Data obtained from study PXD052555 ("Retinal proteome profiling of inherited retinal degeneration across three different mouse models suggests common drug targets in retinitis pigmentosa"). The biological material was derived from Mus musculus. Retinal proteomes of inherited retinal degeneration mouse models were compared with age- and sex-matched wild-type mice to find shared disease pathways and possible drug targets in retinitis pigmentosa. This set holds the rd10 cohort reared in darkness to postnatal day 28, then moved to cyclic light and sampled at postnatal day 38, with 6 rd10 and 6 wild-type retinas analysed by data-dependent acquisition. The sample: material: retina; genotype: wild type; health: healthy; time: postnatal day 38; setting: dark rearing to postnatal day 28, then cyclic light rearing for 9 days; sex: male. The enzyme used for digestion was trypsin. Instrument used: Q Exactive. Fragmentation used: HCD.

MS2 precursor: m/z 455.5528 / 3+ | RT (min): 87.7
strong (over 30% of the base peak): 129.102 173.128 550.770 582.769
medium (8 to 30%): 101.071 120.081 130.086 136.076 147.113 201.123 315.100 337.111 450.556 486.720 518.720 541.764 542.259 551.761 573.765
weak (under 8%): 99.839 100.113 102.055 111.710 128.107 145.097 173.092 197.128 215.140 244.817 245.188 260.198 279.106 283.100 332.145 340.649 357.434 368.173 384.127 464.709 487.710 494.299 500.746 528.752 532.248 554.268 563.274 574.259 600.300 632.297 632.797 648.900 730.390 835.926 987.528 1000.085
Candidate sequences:
1) TVTAM(ox)DVVYALK and a calcium ion in place of two protons (+37.947 Da), position not fixed by the fragments, 90%
Precursor neutral mass: 1363.637 Da
Assigned peaks: {"y1-H2O": 129.102, "y1-NH3": 130.086, "Y immonium": 136.076, "TA-CO internal": 145.097, "y1": 147.113, "TA internal": 173.092, "a2": 173.128, "b2": 201.123, "y2": 260.198, "y8-H2O²⁺": 487.710, "y4": 494.299, "y9²⁺": 532.248, "y10-CH4SO²⁺": 550.770, "y10-H2O²⁺": 573.765, "y10-NH3²⁺": 574.259, "y10²⁺": 582.769, "y11-CH4SO²⁺": 600.300, "y11²⁺": 632.297, "y11²⁺+i": 632.797}